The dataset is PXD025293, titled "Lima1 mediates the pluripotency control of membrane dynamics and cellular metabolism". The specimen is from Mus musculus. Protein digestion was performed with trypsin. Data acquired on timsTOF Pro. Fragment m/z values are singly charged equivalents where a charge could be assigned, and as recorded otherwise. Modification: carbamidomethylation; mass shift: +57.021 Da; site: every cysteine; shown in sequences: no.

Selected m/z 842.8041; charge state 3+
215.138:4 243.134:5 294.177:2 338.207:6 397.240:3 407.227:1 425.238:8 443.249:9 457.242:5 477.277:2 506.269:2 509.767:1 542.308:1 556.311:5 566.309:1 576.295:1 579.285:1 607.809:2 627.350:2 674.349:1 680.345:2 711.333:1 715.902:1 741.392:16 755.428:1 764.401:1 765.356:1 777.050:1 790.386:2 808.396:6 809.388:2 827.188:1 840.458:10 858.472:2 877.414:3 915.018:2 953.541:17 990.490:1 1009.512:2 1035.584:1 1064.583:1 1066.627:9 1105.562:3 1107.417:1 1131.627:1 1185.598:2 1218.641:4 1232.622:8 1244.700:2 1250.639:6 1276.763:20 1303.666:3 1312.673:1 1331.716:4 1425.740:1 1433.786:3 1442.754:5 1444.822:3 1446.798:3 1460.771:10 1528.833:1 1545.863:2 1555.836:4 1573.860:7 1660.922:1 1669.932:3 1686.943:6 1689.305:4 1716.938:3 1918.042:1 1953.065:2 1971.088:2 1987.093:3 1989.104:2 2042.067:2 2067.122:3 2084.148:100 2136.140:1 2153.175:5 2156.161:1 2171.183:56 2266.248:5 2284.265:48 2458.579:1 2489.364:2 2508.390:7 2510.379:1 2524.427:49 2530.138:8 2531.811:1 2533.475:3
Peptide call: ELLSPGTIHSNTPLILVNAVYFK (prob. 99%)
Calculated monoisotopic mass: 2525.3894 Da
Precursor error: +0.4 ppm
Share of listed intensity explained: 72%
From protein: SPI3C (Serpinb6c, Q8VHQ0)
Position in protein: 150-172
Observed mass: 2525.390 Da
Order taken from the database: E1-L2, G6-T7, H9-T12, F22-K23
Fragment ions:
294.177 y2
457.242 y3
556.311 y4
627.350 y5
741.392 y6
840.458 y7
953.541 y8
477.277 y8^2
1066.627 y9
1276.763 y11
858.472 y15^2
915.018 y16^2
1987.093 y18
2084.148 y19
2171.183 y20
2284.265 y21
243.134 b2
443.249 b4
1250.639 b12
674.349 b13^2
1460.771 b14
1573.860 b15
1686.943 b16
1971.088 b19
1035.584 b20^2
2067.122 y19-NH3
2153.175 y20-H2O
2266.248 y21-H2O
338.207 b3-H2O
425.238 b4-H2O
1232.622 b12-H2O
1442.754 b14-H2O
1555.836 b15-H2O
1669.932 b16-NH3
1953.065 b19-H2O
215.138 a2
1545.863 a15
506.269 int PGTIH